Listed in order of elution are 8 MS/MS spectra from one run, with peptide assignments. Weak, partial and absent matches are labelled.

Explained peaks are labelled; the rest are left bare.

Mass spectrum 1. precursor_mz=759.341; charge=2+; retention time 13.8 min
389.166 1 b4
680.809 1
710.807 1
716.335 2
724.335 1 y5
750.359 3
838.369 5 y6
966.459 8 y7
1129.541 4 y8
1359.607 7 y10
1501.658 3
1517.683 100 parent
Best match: SATEYKNEEYQR
Conf.: fairly high, 90%
Chemical formula: C64H96N18O25; Protein: YTH domain-containing protein 1 (YTHDC1, Q96MU7); Residues: 91-102

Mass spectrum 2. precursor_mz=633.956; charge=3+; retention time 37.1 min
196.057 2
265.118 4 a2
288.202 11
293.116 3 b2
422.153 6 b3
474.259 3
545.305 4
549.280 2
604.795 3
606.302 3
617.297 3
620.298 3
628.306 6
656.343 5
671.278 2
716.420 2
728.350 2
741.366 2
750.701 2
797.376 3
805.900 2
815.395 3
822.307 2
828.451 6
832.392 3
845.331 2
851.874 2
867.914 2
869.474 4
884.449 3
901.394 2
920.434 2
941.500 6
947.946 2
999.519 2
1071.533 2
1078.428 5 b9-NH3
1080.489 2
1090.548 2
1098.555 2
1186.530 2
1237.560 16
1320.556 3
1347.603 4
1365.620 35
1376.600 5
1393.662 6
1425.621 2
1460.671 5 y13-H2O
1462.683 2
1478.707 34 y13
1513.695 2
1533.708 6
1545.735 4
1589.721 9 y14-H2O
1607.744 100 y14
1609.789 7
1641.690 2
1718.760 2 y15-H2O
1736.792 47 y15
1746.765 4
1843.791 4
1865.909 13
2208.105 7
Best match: YEESQSELESSQKEAR
Conf.: low, 50%
Could also be: another sequence or form [low, 50%]

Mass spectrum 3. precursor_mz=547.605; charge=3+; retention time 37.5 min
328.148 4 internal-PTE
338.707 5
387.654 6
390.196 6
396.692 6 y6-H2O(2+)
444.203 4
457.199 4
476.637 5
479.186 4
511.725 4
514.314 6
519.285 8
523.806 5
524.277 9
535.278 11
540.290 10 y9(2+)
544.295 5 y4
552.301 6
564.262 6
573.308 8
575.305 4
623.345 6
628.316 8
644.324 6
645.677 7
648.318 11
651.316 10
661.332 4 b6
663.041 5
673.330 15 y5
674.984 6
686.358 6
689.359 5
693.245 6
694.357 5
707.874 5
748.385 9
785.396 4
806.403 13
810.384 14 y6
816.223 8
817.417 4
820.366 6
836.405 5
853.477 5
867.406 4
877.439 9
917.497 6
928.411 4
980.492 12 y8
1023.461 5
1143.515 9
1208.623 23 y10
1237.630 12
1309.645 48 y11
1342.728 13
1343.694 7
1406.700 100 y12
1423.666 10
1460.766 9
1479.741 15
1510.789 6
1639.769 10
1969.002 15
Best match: YAPTEVGLHEM(ox)HIK
Conf.: high, 99%
Chemical formula: C73H113N19O22S; Protein: Filamin-B (FLNB, O75369); Residues: 1788-1801

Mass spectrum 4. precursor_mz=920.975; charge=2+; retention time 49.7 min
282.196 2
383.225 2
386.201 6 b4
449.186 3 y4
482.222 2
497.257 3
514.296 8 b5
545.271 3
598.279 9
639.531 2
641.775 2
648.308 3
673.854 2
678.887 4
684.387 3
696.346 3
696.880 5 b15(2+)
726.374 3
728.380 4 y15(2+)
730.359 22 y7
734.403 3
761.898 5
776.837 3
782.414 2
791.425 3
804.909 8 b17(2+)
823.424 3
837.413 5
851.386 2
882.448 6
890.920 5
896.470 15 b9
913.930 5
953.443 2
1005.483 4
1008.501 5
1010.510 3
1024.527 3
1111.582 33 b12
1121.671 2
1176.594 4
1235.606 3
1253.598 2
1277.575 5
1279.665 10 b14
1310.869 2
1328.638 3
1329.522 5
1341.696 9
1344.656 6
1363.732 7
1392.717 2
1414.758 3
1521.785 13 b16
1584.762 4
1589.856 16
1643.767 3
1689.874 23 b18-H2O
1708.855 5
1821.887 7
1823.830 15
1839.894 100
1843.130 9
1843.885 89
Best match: SAVQKPPSTGSAPAIESVD
Conf.: fairly high, 90%
Chemical formula: C78H129N21O30; Protein: Gamma-taxilin (TXLNG, Q9NUQ3); Residues: 510-528

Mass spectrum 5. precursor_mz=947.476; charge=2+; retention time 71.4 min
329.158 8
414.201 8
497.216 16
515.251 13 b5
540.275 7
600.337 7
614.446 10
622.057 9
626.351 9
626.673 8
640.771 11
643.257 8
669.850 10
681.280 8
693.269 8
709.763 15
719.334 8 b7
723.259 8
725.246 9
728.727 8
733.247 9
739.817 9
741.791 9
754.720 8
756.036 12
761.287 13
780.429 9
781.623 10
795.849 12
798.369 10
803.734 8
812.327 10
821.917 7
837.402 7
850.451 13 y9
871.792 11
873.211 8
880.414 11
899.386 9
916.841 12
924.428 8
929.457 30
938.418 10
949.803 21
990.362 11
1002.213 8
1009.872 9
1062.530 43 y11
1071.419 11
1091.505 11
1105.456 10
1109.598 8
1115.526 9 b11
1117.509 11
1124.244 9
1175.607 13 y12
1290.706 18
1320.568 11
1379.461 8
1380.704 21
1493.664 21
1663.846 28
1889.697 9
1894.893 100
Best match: AQESVGFLDPAPAANPGPR
Conf.: fairly high, 90%
Chemical formula: C83H128N24O27; Protein: Mitogen-activated protein kinase-binding protein 1 (MAPKBP1, O60336); Residues: 834-852

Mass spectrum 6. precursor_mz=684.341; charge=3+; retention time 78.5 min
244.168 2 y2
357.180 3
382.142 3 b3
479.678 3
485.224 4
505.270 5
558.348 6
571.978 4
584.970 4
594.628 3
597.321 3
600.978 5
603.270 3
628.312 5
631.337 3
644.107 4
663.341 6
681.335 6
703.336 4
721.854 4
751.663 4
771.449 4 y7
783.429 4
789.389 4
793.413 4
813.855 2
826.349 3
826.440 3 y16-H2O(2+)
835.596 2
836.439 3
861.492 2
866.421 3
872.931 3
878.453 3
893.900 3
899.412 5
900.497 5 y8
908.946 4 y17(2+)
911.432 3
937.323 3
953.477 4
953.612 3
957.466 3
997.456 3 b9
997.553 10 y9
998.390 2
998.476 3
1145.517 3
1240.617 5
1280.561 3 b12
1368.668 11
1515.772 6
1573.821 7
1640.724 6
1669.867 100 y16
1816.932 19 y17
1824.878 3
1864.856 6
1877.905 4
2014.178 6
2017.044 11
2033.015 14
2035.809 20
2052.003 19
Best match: FSM(ox)PGFKGEGPEVDVTLPK
Conf.: fairly high, 90%
Chemical formula: C93H143N21O29S; Protein: Neuroblast differentiation-associated protein AHNAK (AHNAK, Q09666); Residues: 3610-3628

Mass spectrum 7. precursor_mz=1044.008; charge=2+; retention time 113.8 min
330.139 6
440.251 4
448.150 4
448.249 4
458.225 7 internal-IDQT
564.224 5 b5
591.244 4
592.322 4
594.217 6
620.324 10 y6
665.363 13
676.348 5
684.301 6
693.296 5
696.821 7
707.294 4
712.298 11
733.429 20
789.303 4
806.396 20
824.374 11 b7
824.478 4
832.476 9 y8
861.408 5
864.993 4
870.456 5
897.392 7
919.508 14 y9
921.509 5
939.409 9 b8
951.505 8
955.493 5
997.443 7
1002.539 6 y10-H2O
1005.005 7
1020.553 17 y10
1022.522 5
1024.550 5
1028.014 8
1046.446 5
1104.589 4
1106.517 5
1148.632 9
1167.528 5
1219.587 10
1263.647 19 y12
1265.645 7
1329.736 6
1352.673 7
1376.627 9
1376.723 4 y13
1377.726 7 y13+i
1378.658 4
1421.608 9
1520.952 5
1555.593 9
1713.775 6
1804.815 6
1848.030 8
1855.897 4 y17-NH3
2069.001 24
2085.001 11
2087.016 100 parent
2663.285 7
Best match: VDDFSFIDQTSVLDSSALK
Conf.: fairly high, 90%
Chemical formula: C92H143N21O34; Protein: Uncharacterized protein KIAA1671 (KIAA1671, Q9BY89); Residues: 1626-1644

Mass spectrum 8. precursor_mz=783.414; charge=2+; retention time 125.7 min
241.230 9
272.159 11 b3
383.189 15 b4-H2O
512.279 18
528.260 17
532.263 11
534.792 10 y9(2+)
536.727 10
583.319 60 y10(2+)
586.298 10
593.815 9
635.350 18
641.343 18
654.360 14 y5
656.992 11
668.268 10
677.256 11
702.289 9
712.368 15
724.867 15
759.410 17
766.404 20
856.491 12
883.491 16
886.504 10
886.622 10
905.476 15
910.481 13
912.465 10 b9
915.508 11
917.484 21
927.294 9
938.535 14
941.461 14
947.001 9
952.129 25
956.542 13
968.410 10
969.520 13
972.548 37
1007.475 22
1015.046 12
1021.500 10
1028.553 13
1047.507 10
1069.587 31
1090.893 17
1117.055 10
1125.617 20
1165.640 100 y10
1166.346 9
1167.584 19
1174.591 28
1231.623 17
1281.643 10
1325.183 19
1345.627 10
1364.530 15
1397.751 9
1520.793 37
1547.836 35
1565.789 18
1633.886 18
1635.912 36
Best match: GITEPPFGIFVFNK
Conf.: fairly high, 90%
Chemical formula: C77H112N16O19; Protein: Desmoglein-2 (DSG2, Q14126); Residues: 93-106

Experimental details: This sample is of Homo sapiens origin. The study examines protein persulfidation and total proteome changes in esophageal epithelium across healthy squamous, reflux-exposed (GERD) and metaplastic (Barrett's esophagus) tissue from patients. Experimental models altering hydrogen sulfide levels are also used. Experimental condition: material: esophageal biopsy. Enzymatic digestion was performed using trypsin. Source instrument: timsTOF Pro 2.